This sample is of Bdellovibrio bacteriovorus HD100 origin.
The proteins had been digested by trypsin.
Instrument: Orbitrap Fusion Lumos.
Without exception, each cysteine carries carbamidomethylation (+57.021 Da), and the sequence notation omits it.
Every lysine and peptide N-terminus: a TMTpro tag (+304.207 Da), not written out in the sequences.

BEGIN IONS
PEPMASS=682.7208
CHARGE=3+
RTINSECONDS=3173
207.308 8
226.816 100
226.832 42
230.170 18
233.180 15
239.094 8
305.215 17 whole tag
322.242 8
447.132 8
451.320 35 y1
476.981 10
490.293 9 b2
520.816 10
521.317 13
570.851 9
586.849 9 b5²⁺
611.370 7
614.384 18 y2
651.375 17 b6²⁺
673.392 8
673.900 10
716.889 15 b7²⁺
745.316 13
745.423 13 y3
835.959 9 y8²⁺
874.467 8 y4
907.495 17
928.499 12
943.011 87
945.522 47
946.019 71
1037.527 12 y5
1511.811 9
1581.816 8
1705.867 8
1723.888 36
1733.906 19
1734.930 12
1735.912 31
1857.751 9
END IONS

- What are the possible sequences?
  ANSKYEMYK
Conf.: confident, 99%

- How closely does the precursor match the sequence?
  Referenced to the computed m/z of 682.7219, the error is -1.5 ppm.